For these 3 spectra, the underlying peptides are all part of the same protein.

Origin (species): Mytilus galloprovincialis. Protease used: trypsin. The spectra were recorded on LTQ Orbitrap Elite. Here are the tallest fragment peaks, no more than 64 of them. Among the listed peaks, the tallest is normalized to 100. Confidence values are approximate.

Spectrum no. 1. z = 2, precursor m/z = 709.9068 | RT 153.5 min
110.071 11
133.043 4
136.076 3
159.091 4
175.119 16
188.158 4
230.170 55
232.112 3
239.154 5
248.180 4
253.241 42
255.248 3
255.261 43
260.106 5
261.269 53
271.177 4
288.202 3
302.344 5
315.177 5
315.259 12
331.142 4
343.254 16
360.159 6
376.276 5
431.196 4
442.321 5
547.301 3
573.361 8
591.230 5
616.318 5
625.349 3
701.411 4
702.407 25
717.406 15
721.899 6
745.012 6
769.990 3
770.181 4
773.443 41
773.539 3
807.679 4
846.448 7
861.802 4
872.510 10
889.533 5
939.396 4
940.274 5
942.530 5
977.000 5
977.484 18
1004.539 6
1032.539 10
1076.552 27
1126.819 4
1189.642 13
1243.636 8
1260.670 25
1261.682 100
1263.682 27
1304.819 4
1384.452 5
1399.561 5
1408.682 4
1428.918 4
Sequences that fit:
- (tmt)-LVMEAVC(cam)VIR - high, 99%
Matched peaks:
133.043	immonium C(cam)
175.119	y1
230.170	cleaved tag
271.177	y2-NH3
288.202	y2
315.177	y5-NH3++
315.259	a1
331.142	internal AVC(cam)
343.254	b1
360.159	internal VME
431.196	internal VMEA
442.321	b2
547.301	y4
573.361	b3
702.407	b4
717.406	y6
773.443	b5
846.448	y7
872.510	b6
977.484	y8
1004.539	a7
1032.539	b7
1076.552	y9

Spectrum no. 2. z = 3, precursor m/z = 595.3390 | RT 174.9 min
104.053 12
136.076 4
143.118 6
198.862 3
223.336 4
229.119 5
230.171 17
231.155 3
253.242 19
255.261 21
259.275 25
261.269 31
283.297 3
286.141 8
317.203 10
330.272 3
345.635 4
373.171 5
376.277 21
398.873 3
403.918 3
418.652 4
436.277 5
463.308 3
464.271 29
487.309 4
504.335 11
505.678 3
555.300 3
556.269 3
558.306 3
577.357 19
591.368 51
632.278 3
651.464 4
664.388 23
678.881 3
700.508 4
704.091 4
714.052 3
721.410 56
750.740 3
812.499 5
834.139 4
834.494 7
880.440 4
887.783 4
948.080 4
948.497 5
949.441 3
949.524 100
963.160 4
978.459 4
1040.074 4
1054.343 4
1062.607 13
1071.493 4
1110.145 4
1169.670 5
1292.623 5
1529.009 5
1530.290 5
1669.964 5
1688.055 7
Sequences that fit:
- (tmt)-SFISGLDLMSQK(tmt) - high, 99%
Matched peaks:
104.053	immonium M
229.119	internal LD
230.171	cleaved tag
286.141	internal GLD
317.203	b1
373.171	internal SGLD
376.277	y1
436.277	a2
464.271	b2
487.309	y2-NH3
504.335	y2
577.357	b3
591.368	y3
664.388	b4
721.410	b5
834.494	b6
949.524	b7
1062.607	b8

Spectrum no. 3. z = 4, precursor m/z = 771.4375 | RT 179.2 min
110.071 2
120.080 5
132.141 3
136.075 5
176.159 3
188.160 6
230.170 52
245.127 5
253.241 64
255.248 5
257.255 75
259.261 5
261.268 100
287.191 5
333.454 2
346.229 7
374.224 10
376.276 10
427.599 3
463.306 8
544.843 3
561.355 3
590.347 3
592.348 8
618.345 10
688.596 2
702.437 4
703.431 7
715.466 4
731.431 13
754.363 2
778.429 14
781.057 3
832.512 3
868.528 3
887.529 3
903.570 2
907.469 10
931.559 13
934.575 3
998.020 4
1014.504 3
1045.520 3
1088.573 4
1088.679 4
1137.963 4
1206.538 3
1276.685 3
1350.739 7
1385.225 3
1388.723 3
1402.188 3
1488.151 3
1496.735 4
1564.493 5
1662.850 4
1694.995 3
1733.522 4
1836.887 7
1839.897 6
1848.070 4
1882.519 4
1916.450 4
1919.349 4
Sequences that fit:
- (tmt)-GSPFIK(tmt)PFEDEIK(tmt)EWESK(tmt) - high, 99%
Matched peaks:
120.080	immonium F
230.170	cleaved tag
287.191	b1
346.229	a2
374.224	b2
376.276	y1
463.306	y2
544.843	b6++
590.347	a4
592.348	y3
618.345	b4
703.431	a5
731.431	b5
778.429	y4
907.469	y5
998.020	y12++
1088.679	b6

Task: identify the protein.
Dynein heavy chain, axonemal (MGAL_10B002920, A0A8B6BVQ6).